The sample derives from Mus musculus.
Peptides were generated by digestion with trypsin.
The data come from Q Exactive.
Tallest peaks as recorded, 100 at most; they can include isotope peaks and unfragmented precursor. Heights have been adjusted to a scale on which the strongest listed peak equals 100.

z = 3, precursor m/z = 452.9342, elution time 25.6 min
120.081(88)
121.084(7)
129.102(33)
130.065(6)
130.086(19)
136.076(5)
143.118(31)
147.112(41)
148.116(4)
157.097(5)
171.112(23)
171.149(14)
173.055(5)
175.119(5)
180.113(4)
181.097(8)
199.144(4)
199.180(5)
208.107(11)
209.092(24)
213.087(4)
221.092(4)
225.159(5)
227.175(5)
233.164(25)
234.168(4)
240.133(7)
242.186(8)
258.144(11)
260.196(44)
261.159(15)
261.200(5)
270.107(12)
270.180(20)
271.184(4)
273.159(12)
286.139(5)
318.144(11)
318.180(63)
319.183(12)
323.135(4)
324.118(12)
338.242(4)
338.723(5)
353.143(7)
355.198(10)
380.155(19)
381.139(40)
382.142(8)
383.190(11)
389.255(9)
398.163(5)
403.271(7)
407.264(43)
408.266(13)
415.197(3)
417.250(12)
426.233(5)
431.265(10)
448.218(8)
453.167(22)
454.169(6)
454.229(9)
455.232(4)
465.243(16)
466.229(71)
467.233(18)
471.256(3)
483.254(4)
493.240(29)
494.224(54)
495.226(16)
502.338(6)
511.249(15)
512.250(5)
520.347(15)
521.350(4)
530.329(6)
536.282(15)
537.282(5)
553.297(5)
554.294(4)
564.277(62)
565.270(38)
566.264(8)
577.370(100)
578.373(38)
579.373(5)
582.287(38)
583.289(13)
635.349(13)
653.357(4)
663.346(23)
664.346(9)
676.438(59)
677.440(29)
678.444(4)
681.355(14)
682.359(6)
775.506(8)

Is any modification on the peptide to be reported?
No, there is none to report.

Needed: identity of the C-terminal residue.
That is lysine (K).

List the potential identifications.
QPDGIAVVGIFLK 99%

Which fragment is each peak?
y5 577.370 | immonium F 120.081 | GIF internal 318.180 | b6-H2O 564.277 | y6 676.438 | b5-NH3 494.224 | y2 260.196 | y3 407.264 | y1 147.112 | b4-NH3 381.139 | y5 iso1 578.373 | b6 582.287 | y1-H2O 129.102 | GI-CO internal 143.118 | y6 iso1 677.440 | b5-H2O 493.240 | IF-CO internal 233.164 | b2-NH3 209.092 | b7-H2O 663.346 | GI internal 171.112 | AVV internal 270.180 | b4-H2O 380.155 | y1-NH3 130.086 | b5-NH3 iso1 495.226 | IF internal 261.159 | b5 511.249 | y4 520.347 | VV-CO internal 171.149 | b7 681.355 | b6 iso1 583.289 | y3 iso1 408.266 | PDG internal 270.107 | VGIF internal 417.250 | b3-NH3 324.118 | GIF internal iso1 319.183 | PDGI internal 383.190 | b2-H2O 208.107 | GIFL internal 431.265 | PDGIA internal 454.229 | b7-H2O iso1 664.346 | y3-H2O 389.255 | y2-H2O 242.186 | b4-NH3 iso1 382.142 | y7 775.506 | immonium F iso1 121.084 | y4-H2O 502.338 | b7 iso1 682.359 | y5 iso2 579.373 | VG internal 157.097 | DG internal 173.055 | b4 398.163 | b5 iso1 512.250 | y2 iso1 261.200 | DGI internal 286.139 | PDGIAV internal 553.297 | y6 2+ 338.723 | y4 iso1 521.350 | y6 iso2 678.444 | a5 483.254 | AVV internal iso1 271.184 | PD internal 213.087 | VV internal 199.144 | IF-CO internal iso1 234.168 | y1 iso1 148.116 | b3-H2O 323.135 | a7 653.357 | a6 554.294 | PDGIA internal iso1 455.232